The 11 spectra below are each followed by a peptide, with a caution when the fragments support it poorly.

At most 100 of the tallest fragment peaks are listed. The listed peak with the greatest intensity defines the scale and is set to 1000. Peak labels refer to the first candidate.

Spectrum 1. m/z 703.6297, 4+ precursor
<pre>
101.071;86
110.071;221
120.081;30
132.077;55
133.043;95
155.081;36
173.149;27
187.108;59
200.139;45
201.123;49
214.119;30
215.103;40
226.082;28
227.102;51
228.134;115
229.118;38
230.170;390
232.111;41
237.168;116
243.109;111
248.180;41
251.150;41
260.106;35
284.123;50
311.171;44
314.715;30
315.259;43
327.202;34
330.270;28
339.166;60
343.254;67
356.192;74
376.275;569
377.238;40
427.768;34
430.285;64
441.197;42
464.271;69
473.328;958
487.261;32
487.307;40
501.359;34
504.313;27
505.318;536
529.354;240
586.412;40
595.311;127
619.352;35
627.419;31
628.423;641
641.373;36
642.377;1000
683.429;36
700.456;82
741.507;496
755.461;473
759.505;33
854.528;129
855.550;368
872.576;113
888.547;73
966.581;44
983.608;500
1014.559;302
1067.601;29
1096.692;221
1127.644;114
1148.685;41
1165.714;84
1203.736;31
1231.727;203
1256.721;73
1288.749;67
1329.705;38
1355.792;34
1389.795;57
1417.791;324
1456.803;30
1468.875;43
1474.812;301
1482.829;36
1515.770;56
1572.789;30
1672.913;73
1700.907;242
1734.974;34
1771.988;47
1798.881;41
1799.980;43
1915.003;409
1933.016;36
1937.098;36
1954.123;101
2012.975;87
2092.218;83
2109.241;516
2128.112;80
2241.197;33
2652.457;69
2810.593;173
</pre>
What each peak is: 376.275 = y1, 473.328 = y2, 237.168 = y2++, 586.412 = y3, 700.456 = y4, 377.238 = b1, 464.271 = b2, 595.311 = b3, 1329.705 = b7, 1515.770 = b9, 1572.789 = b10, 1798.881 = b12, 2012.975 = b14, 683.429 = y4-NH3, 1231.727 = b7-H3PO4, 1288.749 = b8-H3PO4, 1417.791 = b9-H3PO4, 1474.812 = b10-H3PO4, 1700.907 = b12-H3PO4, 1799.980 = b13-H3PO4, 1915.003 = b14-H3PO4, 2128.112 = b16-H3PO4, 2241.197 = b17-H3PO4, 284.123 = EGP internal, 327.202 = VNL internal, 441.197 = PEVD internal, 120.081 = Imm-F, 230.170 = cleaved tag
Sequence: (+229.16)-FSMPS(+79.97)LK(+229.16)GEGPEVDVNLPK(+229.16)
Est. probability: 98%
Chemical formula: C115[13C]12H207N25[15N]3O38PS
Theoretical neutral mass: 2810.4898 Da
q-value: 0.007
Source protein: Neuroblast differentiation-associated protein AHNAK (AHNAK, Q09666)
Stretches of unproven order: P4-K7, G8-E9, P11-E12, V13-D14

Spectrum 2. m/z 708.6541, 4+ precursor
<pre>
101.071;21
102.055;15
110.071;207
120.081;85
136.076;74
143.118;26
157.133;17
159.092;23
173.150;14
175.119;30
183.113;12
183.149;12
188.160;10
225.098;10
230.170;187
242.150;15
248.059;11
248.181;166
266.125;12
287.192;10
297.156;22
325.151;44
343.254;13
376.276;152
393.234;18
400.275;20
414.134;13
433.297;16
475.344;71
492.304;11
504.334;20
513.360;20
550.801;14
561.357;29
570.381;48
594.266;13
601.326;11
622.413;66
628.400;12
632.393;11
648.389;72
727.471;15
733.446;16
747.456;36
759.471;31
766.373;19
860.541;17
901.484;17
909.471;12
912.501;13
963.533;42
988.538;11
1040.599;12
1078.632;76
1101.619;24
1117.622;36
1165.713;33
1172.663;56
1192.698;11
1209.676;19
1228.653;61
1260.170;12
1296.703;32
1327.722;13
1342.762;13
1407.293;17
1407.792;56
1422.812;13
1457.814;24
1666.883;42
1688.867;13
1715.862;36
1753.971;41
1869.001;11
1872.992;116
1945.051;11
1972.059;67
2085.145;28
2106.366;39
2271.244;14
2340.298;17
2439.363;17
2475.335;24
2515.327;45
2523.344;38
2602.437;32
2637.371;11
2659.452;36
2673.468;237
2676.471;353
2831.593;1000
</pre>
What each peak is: 376.276 = y1, 504.334 = y2, 561.357 = y3, 648.389 = y4, 747.456 = y5, 860.541 = y6, 1422.812 = y11, 1753.971 = y14, 1869.001 = y15, 2340.298 = y17, 2439.363 = y18, 393.234 = b1, 492.304 = b2, 1078.632 = b5, 1209.676 = b6, 1296.703 = b7, 1688.867 = b10, 901.484 = b11++, 1872.992 = b12, 1972.059 = b13, 2085.145 = b14, 2271.244 = b16, 2831.593 = precursor, 101.071 = Imm-Q, 136.076 = Imm-Y, 230.170 = cleaved tag
Sequence: (+229.16)-YVNK(+229.16)DMSIQELAVLVSGQK(+229.16), carrying a sodium ion in place of a proton (+21.982 Da) at an undetermined site
Est. probability: 90%
Source protein: Periplakin (PPL, O60437)

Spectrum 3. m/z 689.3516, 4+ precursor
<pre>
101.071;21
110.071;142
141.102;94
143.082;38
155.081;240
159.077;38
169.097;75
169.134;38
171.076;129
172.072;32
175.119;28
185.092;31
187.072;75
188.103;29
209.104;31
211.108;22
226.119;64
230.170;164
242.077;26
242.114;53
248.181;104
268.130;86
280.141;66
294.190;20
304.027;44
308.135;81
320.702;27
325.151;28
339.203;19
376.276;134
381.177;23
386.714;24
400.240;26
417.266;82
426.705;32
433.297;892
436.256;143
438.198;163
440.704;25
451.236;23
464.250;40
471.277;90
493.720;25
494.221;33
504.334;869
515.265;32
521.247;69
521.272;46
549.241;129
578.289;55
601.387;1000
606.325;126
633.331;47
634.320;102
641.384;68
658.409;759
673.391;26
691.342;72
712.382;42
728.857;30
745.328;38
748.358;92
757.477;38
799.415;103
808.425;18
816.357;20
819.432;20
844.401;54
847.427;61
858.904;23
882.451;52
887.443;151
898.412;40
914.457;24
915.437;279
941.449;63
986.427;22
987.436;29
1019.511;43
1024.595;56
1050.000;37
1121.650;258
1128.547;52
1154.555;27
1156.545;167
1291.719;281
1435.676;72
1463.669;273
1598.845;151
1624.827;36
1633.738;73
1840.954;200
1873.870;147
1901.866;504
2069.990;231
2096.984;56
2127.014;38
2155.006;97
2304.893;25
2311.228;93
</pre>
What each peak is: 376.276 = y1, 433.297 = y2, 504.334 = y3, 601.387 = y4, 658.409 = y5, 757.477 = y6, 1024.595 = y9, 1121.650 = y10, 1291.719 = y12, 1598.845 = y15, 844.401 = b7, 915.437 = b8, 1156.545 = b11, 1463.669 = b14, 1633.738 = b16, 2096.984 = b21, 641.384 = y5-NH3, 898.412 = b8-NH3, 887.443 = a8, 1128.547 = a11, 1435.676 = a14, 141.102 = PA-CO internal, 143.082 = P(+15.99)G-CO internal, 155.081 = GP internal, 169.097 = PA internal, 171.076 = P(+15.99)G internal, 172.072 = NG internal, 185.092 = AP(+15.99) internal, 211.108 = PP(+15.99) internal, 226.119 = GPA internal, 242.114 = P(+15.99)GA internal, 268.130 = P(+15.99)GP internal, 308.135 = P(+15.99)GH internal, 325.151 = GPP(+15.99)G internal, 381.177 = P(+15.99)GPP(+15.99) internal, 438.198 = P(+15.99)GPP(+15.99)G internal, 464.250 = PP(+15.99)GPV internal, 521.272 = PP(+15.99)GPVG internal, 549.241 = P(+15.99)GAP(+15.99)GH internal, 110.071 = Imm-H, 230.170 = cleaved tag
Sequence: (+229.16)-GENGSP(+15.99)GAP(+15.99)GAP(+15.99)GHP(+15.99)GPP(+15.99)GPVGPAGK(+229.16)
Est. probability: 30%
Other possibilities: another sequence or form (confidence 70%)

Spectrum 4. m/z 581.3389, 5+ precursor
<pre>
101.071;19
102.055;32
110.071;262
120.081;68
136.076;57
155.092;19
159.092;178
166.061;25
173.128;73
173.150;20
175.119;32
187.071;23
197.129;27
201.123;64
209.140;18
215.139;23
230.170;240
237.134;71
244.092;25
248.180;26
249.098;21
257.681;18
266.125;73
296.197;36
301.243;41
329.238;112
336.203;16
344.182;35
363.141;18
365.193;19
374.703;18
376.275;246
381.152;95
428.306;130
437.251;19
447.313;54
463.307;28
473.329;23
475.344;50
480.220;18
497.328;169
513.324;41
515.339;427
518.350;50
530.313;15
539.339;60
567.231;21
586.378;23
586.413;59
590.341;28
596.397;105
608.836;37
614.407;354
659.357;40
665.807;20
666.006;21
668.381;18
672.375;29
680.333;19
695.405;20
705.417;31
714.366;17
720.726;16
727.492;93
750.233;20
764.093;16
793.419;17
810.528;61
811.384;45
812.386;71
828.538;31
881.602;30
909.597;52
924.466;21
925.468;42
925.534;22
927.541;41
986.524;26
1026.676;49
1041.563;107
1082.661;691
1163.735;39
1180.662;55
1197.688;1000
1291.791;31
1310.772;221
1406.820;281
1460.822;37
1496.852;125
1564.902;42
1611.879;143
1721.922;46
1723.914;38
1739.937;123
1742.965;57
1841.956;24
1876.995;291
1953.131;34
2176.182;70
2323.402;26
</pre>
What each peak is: 376.275 = y1, 539.339 = y2, 668.381 = y3, 513.324 = y4++, 1082.661 = y5, 1197.688 = y6, 1310.772 = y7, 1496.852 = y8, 1611.879 = y9, 1739.937 = y10, 1876.995 = y11, 659.357 = y12+++, 2176.182 = y14, 329.238 = b1, 428.306 = b2, 515.339 = b3, 614.407 = b4, 727.492 = b5, 828.538 = b6, 1026.676 = b8, 1163.735 = b9, 1291.791 = b10, 1406.820 = b11, 1180.662 = y6-NH3, 590.341 = y6-H2O++, 1721.922 = y10-H2O, 497.328 = b3-H2O, 596.397 = b4-H2O, 810.528 = b6-H2O, 909.597 = b7-H2O, 695.405 = b11-NH3++, 301.243 = a1, 586.413 = a4, 173.128 = TV-CO internal, 197.129 = LT-H2O internal, 201.123 = TV internal, 209.140 = VH-CO internal, 215.139 = LT internal, 237.134 = VH internal, 244.092 = QD internal, 266.125 = HQ internal, 336.203 = VVH internal, 365.193 = VHQ internal, 381.152 = HQD internal, 437.251 = TVVH internal, 480.220 = VHQD internal, 530.313 = N(+0.98)GK(+229.16) internal, 567.231 = HQDW internal, 101.071 = Imm-Q, 102.055 = Imm-E, 110.071 = Imm-H, 136.076 = Imm-Y, 159.092 = Imm-W, 230.170 = cleaved tag
Sequence: (+229.16)-VVSVLTVVHQDWLN(+0.98)GK(+229.16)EYK(+229.16)
Est. probability: 99%
Chemical formula: C126[13C]12H219N28[15N]3O36
Theoretical neutral mass: 2901.6573 Da
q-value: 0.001
Source protein: Immunoglobulin heavy constant gamma 2 (IGHG2, P01859)
Stretches of unproven order: none

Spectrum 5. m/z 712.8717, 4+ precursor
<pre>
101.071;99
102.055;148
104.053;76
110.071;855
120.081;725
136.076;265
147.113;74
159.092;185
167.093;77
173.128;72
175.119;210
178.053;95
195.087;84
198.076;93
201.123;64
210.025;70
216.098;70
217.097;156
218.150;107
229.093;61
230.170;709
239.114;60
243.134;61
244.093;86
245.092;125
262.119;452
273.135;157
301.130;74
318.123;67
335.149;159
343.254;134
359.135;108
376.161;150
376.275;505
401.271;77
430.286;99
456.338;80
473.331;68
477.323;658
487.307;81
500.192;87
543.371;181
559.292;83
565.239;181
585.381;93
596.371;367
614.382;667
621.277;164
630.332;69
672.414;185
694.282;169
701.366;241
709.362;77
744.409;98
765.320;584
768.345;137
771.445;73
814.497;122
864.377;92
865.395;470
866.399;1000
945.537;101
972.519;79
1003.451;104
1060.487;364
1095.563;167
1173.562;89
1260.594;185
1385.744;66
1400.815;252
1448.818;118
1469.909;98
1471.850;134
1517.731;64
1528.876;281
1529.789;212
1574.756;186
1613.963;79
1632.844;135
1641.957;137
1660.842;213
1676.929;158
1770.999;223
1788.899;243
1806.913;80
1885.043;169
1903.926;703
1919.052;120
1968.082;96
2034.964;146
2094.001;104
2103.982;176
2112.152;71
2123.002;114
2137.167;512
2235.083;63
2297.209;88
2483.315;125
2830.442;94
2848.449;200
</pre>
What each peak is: 376.275 = y1, 477.323 = y2, 614.382 = y3, 814.497 = y5, 945.537 = y6, 343.254 = b1, 456.338 = b2, 585.381 = b3, 771.445 = b5, 1385.744 = b10, 1529.789 = b12, 1660.842 = b13, 1788.899 = b14, 1903.926 = b15, 2034.964 = b16, 2235.083 = b18, 596.371 = y3-H2O, 1574.756 = y12-H2O, 2103.982 = b17-H2O, 1632.844 = a13, 2848.449 = precursor, 101.071 = Imm-Q, 102.055 = Imm-E, 104.053 = Imm-M, 110.071 = Imm-H, 230.170 = cleaved tag
Sequence: (+229.16)-LLEGEESRLESGMQN(+0.98)MSIHTK(+229.16)
Est. probability: 85%
Other possibilities: (+229.16)-LLEGEESRLESGMQNMSIHTK(+229.16) isolated at M+1 (confidence 10%); (+229.16)-LLEGEESRLESGMQ(+0.98)NMSIHTK(+229.16) (confidence 5%)
Chemical formula: C114[13C]8H204N30[15N]2O41S2
Theoretical neutral mass: 2847.4512 Da
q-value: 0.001
Source protein: Keratin, type II cytoskeletal 8 (KRT8, P05787)
Stretches of unproven order: G4-E5, E6-E10, S11-G12, S17-I18

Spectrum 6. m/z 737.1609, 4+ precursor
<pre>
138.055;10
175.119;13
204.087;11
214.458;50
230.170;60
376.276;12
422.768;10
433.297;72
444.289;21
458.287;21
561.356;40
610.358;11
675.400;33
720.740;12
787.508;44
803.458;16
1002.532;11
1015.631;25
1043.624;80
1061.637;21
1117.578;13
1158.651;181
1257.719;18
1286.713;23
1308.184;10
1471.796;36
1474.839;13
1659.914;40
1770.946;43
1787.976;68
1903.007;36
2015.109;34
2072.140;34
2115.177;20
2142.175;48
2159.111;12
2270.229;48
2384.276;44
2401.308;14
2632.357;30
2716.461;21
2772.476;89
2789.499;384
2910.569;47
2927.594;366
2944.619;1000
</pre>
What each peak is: 376.276 = y1, 433.297 = y2, 561.356 = y3, 675.400 = y4, 803.458 = y5, 1117.578 = y9, 1474.839 = y10, 1659.914 = y12, 1787.976 = y13, 1903.007 = y14, 2159.111 = y17, 787.508 = b3, 422.768 = b4++, 458.287 = b5++, 1043.624 = b6, 1158.651 = b7, 1286.713 = b8, 1471.796 = b10, 610.358 = b11+++, 2015.109 = b13, 2072.140 = b14, 1770.946 = y13-NH3, 1015.631 = a6, 230.170 = cleaved tag
Sequence: (+229.16)-K(+229.16)AEGAQN(+0.98)QGQK(+229.16)GEGAQNQGK(+229.16)
Est. probability: 99%
Chemical formula: C112[13C]16H213N33[15N]4O41
Theoretical neutral mass: 2944.6138 Da
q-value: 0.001
Source protein: Ribosome-binding protein 1 (RRBP1, Q9P2E9)
Stretches of unproven order: K1-E3, G9-Q10, G12-E13

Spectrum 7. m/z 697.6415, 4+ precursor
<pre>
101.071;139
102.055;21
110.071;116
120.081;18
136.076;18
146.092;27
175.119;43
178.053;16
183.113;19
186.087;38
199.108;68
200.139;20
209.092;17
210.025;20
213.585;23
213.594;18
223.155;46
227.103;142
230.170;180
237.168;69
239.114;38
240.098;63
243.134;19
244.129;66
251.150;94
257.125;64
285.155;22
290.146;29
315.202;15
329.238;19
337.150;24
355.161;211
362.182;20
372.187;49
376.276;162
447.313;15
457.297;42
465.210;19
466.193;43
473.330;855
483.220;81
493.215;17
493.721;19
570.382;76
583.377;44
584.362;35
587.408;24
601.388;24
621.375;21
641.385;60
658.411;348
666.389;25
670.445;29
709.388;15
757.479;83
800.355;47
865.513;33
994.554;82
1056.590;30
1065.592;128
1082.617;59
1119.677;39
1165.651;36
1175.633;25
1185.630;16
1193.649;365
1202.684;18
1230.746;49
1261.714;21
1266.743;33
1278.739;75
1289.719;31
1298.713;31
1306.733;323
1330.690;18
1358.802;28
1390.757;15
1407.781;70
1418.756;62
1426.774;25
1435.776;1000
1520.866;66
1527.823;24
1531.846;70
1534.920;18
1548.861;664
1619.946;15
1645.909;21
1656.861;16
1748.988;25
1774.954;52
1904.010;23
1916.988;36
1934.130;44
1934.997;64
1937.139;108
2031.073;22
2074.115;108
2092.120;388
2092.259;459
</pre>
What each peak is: 376.276 = y1, 473.330 = y2, 237.168 = y2++, 601.388 = y3, 658.411 = y4, 757.479 = y5, 251.150 = b2, 865.513 = b5, 994.554 = b6, 1065.592 = b7, 1193.649 = b8, 1306.733 = b9, 1435.776 = b10, 1548.861 = b11, 1645.909 = b12, 1774.954 = b13, 2031.073 = b15, 583.377 = y3-H2O, 584.362 = y3-NH3, 641.385 = y4-NH3, 362.182 = b3-H2O, 1175.633 = b8-H2O, 1418.756 = b10-NH3, 709.388 = b10-H2O++, 1531.846 = b11-NH3, 223.155 = a2, 1165.651 = a8, 1278.739 = a9, 1407.781 = a10, 1520.866 = a11, 186.087 = GQ internal, 199.108 = PE-CO internal, 209.092 = PE-H2O internal, 227.103 = PE internal, 243.134 = LE internal, 257.125 = QQ internal, 285.155 = QVG internal, 337.150 = PEQ-H2O internal, 355.161 = PEQ internal, 483.220 = PEQQ internal, 101.071 = Imm-Q, 102.055 = Imm-E, 110.071 = Imm-H, 230.170 = cleaved tag
Sequence: HLEK(+229.16)QEAQLELPEQQVGQPK(+229.16)
Est. probability: 99%
Chemical formula: C117[13C]8H205N31[15N]2O38
Theoretical neutral mass: 2786.5332 Da
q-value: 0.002
Source protein: Involucrin (IVL, P07476)
Stretches of unproven order: H1-L2, E3-Q5

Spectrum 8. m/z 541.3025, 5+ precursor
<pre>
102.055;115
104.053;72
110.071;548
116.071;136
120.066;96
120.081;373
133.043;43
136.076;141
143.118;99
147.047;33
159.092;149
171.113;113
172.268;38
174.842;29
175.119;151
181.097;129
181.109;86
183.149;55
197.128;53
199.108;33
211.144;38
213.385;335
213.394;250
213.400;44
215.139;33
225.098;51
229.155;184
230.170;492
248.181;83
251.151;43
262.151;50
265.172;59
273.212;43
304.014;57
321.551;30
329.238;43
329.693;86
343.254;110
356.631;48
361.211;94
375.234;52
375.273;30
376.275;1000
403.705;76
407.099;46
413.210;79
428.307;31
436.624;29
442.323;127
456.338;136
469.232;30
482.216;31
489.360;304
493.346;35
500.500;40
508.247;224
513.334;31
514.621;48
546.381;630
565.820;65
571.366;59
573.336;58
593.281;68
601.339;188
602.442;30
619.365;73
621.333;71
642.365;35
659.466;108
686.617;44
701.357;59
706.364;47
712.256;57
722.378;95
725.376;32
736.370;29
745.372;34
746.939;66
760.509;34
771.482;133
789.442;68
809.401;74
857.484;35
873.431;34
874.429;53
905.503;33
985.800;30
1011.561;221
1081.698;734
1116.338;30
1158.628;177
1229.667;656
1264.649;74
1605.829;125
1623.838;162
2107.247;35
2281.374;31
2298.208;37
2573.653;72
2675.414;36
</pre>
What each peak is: 376.275 = y1, 489.360 = y2, 546.381 = y3, 659.466 = y4, 760.509 = y5, 361.211 = b1, 508.247 = b2, 621.333 = b3, 722.378 = b4, 1264.649 = b9, 701.357 = b10++, 873.431 = b13++, 482.216 = HSWA internal, 104.053 = Imm-M, 110.071 = Imm-H, 159.092 = Imm-W, 230.170 = cleaved tag
Sequence: (+229.16)-MM(+15.99)ITSQDVLHSWAVPTLGLK(+229.16) isolated at M+1
Est. probability: 95%
Chemical formula: C116[13C]8H203N27[15N]2O33S2
Theoretical neutral mass: 2700.4749 Da
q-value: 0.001
Source protein: Cytochrome c oxidase subunit 2 (MT-CO2, P00403)
Stretches of unproven order: S5-L9, S11-A13, V14-P15

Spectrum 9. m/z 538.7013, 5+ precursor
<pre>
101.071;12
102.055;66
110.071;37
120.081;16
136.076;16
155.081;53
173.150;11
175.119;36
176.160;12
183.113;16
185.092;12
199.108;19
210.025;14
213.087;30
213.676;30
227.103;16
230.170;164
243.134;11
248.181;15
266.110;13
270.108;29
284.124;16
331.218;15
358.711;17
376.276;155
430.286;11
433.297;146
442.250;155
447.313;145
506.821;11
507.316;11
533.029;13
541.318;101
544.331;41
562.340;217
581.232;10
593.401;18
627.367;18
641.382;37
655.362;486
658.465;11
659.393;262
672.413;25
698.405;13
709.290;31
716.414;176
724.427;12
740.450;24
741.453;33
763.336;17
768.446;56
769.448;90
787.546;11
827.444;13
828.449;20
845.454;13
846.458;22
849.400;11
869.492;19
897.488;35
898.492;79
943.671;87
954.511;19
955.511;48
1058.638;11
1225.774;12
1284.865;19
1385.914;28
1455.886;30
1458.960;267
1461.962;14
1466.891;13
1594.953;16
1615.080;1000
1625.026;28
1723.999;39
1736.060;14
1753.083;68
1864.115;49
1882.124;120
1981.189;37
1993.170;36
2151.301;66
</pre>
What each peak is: 376.276 = y1, 1461.962 = y6, 1625.026 = y7, 1753.083 = y8, 1882.124 = y9, 1981.189 = y10, 581.232 = b5, 709.290 = b6, 1736.060 = y8-NH3, 1864.115 = y9-H2O, 101.071 = Imm-Q, 102.055 = Imm-E, 110.071 = Imm-H, 136.076 = Imm-Y, 230.170 = cleaved tag
Sequence: AQHEDQVEQYK(+229.16)K(+229.16)ELEK(+229.16)
Est. probability: 80%
Other possibilities: another sequence or form (confidence 20%)

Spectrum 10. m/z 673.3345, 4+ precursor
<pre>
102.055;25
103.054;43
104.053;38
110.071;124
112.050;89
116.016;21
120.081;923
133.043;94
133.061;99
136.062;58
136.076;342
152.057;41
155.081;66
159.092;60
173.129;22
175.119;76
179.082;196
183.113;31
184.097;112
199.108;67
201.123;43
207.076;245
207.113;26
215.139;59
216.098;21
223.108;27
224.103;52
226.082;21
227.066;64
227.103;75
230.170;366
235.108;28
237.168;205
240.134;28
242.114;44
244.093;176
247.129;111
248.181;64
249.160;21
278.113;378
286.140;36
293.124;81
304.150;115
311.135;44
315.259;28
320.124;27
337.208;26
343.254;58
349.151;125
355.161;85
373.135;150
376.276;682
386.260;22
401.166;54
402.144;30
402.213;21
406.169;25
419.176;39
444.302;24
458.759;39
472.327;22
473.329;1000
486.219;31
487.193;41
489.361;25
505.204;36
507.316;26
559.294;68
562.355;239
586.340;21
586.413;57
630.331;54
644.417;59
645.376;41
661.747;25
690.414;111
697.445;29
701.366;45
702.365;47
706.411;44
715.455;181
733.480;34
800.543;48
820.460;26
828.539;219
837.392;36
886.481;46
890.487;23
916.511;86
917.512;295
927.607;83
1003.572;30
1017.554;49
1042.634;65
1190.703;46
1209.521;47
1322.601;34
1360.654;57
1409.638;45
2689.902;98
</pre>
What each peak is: 376.276 = y1, 473.329 = y2, 237.168 = y2++, 586.413 = y3, 733.480 = y4, 244.093 = b2, 373.135 = b3, 486.219 = b4, 1209.521 = b9, 1322.601 = b10, 1409.638 = b11, 226.082 = b2-H2O, 227.066 = b2-NH3, 216.098 = a2, 155.081 = PG internal, 173.129 = LS-CO internal, 183.113 = LS-H2O internal, 201.123 = LS internal, 224.103 = SPG-H2O internal, 242.114 = SPG internal, 402.144 = PGSC(+57.02) internal, 102.055 = Imm-E, 110.071 = Imm-H, 120.081 = Imm-F, 133.043 = Imm-C(cam), 136.076 = Imm-Y, 230.170 = cleaved tag
Sequence: DQELYFFHELSPGSC(+57.02)FFLPK(+229.16)
Est. probability: 99%
Chemical formula: C125[13C]4H181N26[15N]O34S
Theoretical neutral mass: 2689.3090 Da
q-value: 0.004
Source protein: Threonine--tRNA ligase 1, cytoplasmic (TARS1, P26639)
Stretches of unproven order: D1-Q2, Y5-E9, P12-F16

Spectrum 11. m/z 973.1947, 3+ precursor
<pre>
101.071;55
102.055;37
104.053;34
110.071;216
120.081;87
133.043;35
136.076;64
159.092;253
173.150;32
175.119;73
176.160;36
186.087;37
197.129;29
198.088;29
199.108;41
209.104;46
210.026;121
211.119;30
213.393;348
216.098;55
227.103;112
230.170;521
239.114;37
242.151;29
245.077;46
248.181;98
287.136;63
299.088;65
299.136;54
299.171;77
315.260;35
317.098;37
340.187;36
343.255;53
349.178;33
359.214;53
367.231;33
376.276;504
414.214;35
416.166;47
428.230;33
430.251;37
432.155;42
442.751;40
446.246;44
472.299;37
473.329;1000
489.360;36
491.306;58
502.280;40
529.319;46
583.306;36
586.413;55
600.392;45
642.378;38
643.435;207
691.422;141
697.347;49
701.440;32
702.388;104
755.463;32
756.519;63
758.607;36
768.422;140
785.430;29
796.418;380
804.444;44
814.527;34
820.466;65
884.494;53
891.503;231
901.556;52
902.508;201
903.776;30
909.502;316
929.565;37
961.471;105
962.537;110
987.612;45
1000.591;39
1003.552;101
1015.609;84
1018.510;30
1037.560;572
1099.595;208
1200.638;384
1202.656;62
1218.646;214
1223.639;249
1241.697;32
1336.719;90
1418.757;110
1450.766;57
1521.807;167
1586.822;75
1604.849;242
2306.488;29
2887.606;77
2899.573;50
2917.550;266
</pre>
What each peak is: 376.276 = y1, 491.306 = y2, 691.422 = y4, 820.466 = y5, 891.503 = y6, 962.537 = y7, 1099.595 = y8, 1200.638 = y9, 359.214 = b1, 472.299 = b2, 702.388 = b4, 902.508 = b6, 1003.552 = b7, 1218.646 = b9, 1418.757 = b11, 785.430 = b5-H2O, 884.494 = b6-H2O, 1586.822 = b13-NH3, 287.136 = TNA internal, 299.171 = NAI internal, 102.055 = Imm-E, 110.071 = Imm-H, 230.170 = cleaved tag
Sequence: (+229.16)-EITETVTNTVTNAITHAAESLDK(+229.16) isolated at M+1
Est. probability: 95%
Chemical formula: C119[13C]8H212N30[15N]2O45
Theoretical neutral mass: 2915.5493 Da
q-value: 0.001
Source protein: Protein FAM25A (FAM25A, B3EWG3)
Stretches of unproven order: T3-E4, T5-V6, N8-T9, V10-T11, N12-I14, S20-L21

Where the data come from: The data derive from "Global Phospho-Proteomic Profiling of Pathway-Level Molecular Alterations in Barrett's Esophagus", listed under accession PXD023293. The sample comes from Homo sapiens. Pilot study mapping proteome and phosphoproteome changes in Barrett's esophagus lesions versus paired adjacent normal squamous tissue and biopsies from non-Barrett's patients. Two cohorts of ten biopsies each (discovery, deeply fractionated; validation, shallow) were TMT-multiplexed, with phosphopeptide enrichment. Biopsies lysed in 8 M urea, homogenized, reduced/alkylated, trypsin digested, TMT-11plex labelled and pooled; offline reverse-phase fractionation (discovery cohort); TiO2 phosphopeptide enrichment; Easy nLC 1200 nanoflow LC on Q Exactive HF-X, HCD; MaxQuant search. Protease for the digest: trypsin. Instrument of acquisition: Q Exactive HF-X. Fragment peaks have been charge-reduced to 1+ wherever their charge could be determined.